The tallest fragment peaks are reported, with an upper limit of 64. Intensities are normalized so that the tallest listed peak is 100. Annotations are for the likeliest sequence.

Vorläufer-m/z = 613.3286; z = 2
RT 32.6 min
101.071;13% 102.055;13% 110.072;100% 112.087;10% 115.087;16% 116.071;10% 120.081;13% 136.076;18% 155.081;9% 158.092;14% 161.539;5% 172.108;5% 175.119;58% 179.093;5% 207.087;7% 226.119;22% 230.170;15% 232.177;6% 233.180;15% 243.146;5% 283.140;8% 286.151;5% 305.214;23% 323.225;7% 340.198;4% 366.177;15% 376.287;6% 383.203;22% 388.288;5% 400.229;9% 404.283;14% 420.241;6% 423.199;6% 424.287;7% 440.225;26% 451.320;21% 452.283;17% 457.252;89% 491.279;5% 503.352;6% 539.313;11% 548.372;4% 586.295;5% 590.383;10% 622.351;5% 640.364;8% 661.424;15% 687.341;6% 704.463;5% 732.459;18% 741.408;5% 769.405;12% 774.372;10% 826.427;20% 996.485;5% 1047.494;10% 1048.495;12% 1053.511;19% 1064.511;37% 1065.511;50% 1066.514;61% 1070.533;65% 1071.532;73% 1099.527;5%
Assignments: {"y4": 457.252, "y1": 175.119, "y4-NH3": 440.225, "whole tag": 305.214, "y3-NH3": 383.203, "b5": 826.427, "b1": 452.283, "y1-NH3": 158.092, "immonium E": 102.055, "immonium Q": 101.071, "immonium F": 120.081, "b4": 769.405, "b2": 539.313, "immonium R-NH3": 112.087, "y7": 774.372, "y3": 400.229, "internal GPQ": 283.140, "b3": 640.364, "a1": 424.287, "y6": 687.341, "y2-NH3": 286.151, "b3-H2O": 622.351, "a4": 741.408, "y5": 586.295}
Candidate: (tmtpro)-FSTEGPQR, 0.99
Chemical formula: C47[13C]7H85N13[15N]2O17
Calculated monoisotopic mass: 1224.6423 Da
Precursor error: +0.2 ppm
Bonds covered: 6 of 7
Protein match: Quinone oxidoreductase PIG3 (TP53I3, Q53FA7)
Species: Homo sapiens
Order not shown by the fragments: P6-Q7

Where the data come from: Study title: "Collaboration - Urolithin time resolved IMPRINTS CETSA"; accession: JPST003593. The sample was obtained from Homo sapiens. Experimental condition: strain: HEK293; material: cells; fraction: 8. Peptides were produced with trypsin as the protease. The mass spectrometer used was Q Exactive, with HCD as the fragmentation method.